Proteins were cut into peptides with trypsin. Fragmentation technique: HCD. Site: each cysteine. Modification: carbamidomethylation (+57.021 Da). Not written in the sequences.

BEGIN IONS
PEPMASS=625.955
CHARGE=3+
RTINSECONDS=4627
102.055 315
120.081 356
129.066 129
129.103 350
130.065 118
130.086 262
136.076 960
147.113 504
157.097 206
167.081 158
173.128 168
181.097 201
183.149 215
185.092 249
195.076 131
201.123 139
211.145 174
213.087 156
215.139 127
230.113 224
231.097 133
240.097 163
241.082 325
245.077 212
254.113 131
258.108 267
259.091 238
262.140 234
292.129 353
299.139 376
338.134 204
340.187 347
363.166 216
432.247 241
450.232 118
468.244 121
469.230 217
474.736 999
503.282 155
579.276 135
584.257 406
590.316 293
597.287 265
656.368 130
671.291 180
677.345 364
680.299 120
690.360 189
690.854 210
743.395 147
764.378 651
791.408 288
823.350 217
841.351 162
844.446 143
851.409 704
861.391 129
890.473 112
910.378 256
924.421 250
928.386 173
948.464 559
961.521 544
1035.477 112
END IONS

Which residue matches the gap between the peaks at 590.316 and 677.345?
The two peaks differ by 87.029; this matches serine (S), residue mass 87.032.

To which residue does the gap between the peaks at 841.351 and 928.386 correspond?
The residue mass of serine (S) is 87.032, which matches the gap of 87.035.

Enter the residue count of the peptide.
18 residues.

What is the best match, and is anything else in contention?
QEPLEEDSPSSSSAGLDK
Match confidence: 0.99
Runners-up: nothing close

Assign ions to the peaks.
147.113 (y1), 262.140 (y2), 432.247 (y4), 503.282 (y5), 590.316 (y6), 677.345 (y7), 764.378 (y8), 851.409 (y9), 948.464 (y10), 474.736 (y10²⁺), 258.108 (b2), 468.244 (b4), 597.287 (b5), 841.351 (b7), 928.386 (b8), 129.103 (y1-H2O), 130.086 (y1-NH3), 240.097 (b2-H2O), 241.082 (b2-NH3), 338.134 (b3-NH3), 450.232 (b4-H2O), 579.276 (b5-H2O), 823.350 (b7-H2O), 910.378 (b8-H2O), 230.113 (a2), 129.066 (int(AG)), 157.097 (int(SP-CO)), 167.081 (int(SP-H2O)), 183.149 (int(PL-CO)), 185.092 (int(SP)), 211.145 (int(PL)), 231.097 (int(EE-CO)), 245.077 (int(ED)), 259.091 (int(EE)), 340.187 (int(EPL)), 469.230 (int(EPLE)), 584.257 (int(PLEED)), 671.291 (int(PLEEDS)), 102.055 (imm(E))

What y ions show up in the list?
y1, y2, y4, y5, y6, y7, y8, y9 and y10.

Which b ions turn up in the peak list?
b2, b4, b5, b7 and b8.

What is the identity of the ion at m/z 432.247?
At m/z 432.247 the ion is y4, which denotes the last 4 residues (GLDK), charge 1+.

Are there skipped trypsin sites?
Missed sites: 0.